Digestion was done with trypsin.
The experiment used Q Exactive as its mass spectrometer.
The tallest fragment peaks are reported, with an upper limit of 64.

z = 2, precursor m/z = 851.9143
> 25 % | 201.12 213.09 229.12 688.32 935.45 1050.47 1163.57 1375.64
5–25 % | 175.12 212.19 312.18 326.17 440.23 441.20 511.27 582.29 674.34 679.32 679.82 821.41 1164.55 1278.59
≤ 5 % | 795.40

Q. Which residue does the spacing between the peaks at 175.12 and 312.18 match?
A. Here the gap is 137.06, a match for histidine (H) with its residue mass of 137.06.

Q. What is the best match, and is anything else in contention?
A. DLVPDLN(deam)NFYAQHR
Est. probability: 98%
Competing matches: none found

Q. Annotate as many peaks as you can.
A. 175.12: y1, 201.12: a2, 213.09: internal PD, 229.12: b2, 312.18: y2, 326.17: internal PDL, 440.23: y3, 441.20: internal PDLN(deam), 511.27: y4, 582.29: y9(2+), 674.34: y5, 679.32: y11-18(2+), 679.82: y11-17(2+), 688.32: y11(2+), 821.41: y6, 935.45: y7, 1050.47: y8, 1163.57: y9, 1278.59: y10, 1375.64: y11

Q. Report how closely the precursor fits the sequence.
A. The m/z calculates to 851.9128, so the error is +1.7 ppm.

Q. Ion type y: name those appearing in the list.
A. y1, y2, y3, y4, y5, y6, y7, y8, y9, y10 and y11.

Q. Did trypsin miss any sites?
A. No, none.

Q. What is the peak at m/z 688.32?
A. m/z 688.32 is due to y11(2+), that is, the last 11 residues (PDLNNFYAQHR), charge 2+.